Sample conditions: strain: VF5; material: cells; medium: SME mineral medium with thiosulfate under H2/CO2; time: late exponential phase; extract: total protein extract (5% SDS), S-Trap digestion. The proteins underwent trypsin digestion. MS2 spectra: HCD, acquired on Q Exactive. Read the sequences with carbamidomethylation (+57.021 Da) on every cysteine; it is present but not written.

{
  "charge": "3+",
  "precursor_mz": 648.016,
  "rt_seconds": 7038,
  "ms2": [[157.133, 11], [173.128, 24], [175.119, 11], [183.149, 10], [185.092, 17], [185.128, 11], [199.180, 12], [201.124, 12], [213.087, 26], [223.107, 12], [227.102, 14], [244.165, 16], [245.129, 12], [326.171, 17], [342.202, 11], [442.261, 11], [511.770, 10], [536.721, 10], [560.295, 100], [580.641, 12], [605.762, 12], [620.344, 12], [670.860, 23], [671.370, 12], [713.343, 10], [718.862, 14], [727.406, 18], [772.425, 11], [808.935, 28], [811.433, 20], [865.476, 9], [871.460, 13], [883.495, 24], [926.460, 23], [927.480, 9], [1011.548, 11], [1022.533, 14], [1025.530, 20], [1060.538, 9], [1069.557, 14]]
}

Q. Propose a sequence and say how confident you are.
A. DPIYLTTIVGRPPQEDK 0.99

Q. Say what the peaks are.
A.
ion	m/z
a2	185.092
b2	213.087
b3	326.171
y11++	620.344
y12++	670.860
y6	713.343
y13++	727.406
y14++	808.935
y15++	865.476
y8	926.460
y9	1025.530

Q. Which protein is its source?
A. Uncharacterized protein aq_1612 (aq_1612, O67542), residues 310 to 326.

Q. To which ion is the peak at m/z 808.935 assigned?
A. The peak at m/z 808.935 is assigned to y14++, which represents the last 14 residues (YLTTIVGRPPQEDK), charge 2+.